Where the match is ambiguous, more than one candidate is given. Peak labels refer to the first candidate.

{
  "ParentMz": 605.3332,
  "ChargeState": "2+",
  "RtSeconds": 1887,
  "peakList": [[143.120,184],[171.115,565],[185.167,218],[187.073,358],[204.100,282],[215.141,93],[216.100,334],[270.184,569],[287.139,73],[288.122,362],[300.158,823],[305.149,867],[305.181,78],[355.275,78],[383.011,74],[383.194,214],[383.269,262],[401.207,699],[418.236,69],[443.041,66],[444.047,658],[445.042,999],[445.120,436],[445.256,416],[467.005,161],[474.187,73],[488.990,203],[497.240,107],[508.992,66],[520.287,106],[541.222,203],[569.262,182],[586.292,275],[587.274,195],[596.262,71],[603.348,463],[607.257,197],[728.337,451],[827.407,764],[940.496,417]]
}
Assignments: 143.12 (a2), 171.12 (b2), 270.18 (b3), 355.28 (a4), 383.27 (b4), 520.29 (y10(2+)), 728.34 (y7), 827.41 (y8), 940.50 (y9)
Call: VAVIVSNDHAGK - fairly high
Molecular formula: C52H88N16O17
Mass error: +0.4 ppm
Explained intensity: 27%
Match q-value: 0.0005
Protein match: IgGFc-binding protein (FCGBP, Q9Y6R7)
Position in protein: 5356-5367
Species: Homo sapiens

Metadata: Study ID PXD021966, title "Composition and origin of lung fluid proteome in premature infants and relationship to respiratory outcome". The sample was taken from Homo sapiens. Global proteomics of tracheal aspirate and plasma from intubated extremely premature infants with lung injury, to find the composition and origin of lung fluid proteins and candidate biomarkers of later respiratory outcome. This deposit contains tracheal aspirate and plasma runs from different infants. Sample details: material: tracheal aspirate; clinical group: intubated premature infant with lung injury. Proteolysis was carried out with trypsin. Instrument: Q Exactive; fragmentation: HCD.